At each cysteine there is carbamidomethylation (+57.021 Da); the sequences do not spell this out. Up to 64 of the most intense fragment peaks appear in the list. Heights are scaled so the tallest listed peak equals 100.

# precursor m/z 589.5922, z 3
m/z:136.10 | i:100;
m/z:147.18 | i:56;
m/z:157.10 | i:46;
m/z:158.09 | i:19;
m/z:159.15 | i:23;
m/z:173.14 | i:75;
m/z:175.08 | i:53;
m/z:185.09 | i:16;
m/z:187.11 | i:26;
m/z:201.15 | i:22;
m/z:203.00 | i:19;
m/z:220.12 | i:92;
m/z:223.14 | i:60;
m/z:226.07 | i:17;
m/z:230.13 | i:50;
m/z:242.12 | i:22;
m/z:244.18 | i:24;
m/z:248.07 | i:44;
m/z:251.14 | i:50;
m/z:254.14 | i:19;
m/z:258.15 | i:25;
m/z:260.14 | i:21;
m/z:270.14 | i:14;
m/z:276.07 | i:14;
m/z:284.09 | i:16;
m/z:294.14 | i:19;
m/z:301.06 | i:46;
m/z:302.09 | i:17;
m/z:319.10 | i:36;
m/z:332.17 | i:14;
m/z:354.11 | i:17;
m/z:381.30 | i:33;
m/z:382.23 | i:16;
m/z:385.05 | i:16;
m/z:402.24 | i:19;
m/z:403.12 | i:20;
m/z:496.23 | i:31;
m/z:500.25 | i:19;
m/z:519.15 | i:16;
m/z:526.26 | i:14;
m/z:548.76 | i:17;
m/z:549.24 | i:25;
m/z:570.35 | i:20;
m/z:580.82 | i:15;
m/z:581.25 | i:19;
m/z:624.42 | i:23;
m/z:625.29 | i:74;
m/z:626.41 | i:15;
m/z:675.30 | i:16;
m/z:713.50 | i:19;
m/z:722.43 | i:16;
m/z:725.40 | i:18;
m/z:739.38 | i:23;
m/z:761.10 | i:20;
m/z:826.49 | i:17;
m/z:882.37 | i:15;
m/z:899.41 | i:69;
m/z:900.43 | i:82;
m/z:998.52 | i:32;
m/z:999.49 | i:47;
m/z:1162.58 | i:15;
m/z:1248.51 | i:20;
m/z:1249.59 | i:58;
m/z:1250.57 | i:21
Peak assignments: y1 147.18 | y2 294.14 | y3 381.30 | y4 496.23 | y5 624.42 | y6 739.38 | y7 899.41 | y8 998.52 | y9++ 581.25 | y10 1248.51 | b2 248.07 | b3 319.10 | b5 519.15 | b7++ 385.05 | y7-NH3 882.37 | b3-H2O 301.06 | b4-H2O 402.24 | a2 220.12 | imm. Y 136.10
Possible sequences:
1. CSATVSYVCDKDSFK (confidence 99%)
Calculated monoisotopic mass: 1765.7651 Da
Precursor mass error: -5.9 ppm
Bonds covered: 12 of 14
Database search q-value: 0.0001
Protein match: Uncharacterized protein (AB1Y20_002485, A0AB34JAR8)
Residues: 511-525
Protein's organism: Prymnesium parvum
Measured neutral mass: 1765.755 Da

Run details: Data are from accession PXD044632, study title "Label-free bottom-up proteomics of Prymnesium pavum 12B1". The sample originates from Prymnesium parvum. Sample conditions: strain: 12B1; material: lyophilized cell pellet; extract: tryptic peptides (urea/SDS lysate). The proteins had been digested by trypsin. Acquisition: HCD on Orbitrap Fusion. Expect fragment mass errors of up to 0.5 m/z.